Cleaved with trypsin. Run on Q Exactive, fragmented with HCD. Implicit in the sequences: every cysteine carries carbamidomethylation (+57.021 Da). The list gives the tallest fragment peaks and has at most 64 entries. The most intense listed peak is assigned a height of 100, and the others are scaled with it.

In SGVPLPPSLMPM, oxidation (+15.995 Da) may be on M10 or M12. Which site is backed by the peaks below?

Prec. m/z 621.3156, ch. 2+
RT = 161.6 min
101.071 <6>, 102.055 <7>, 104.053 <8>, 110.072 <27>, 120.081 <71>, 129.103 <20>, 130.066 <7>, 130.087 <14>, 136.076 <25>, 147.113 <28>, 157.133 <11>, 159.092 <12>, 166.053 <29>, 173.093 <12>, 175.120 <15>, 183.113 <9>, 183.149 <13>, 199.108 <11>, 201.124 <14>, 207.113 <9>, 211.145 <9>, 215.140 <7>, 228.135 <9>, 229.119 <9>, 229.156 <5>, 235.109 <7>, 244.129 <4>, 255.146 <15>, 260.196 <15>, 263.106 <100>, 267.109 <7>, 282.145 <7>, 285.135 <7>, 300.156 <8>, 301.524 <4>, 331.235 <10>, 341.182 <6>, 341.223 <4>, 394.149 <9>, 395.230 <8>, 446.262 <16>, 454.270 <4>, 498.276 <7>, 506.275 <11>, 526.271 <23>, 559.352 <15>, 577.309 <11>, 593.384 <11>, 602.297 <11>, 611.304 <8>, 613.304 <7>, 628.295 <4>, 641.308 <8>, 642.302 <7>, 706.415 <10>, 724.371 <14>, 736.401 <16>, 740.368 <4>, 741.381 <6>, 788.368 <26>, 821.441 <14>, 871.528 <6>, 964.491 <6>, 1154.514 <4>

Take y1 at 166.053 and y2 at 263.106: this evidence fits M12 and not M10. Localized to M12: SGVPLPPSLMPM(+15.99).

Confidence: very high, 99%
Matched peaks: 166.05 y1, 263.11 y2, 394.15 y3, 788.37 y7, 244.13 b3, 341.18 b4, 454.27 b5, 102.06 y1-CH4SO, 199.11 y2-CH4SO, 724.37 y7-CH4SO, 282.15 int. PPS, 395.23 int. LPPS, 526.27 int. PPSLM, 104.05 imm(M)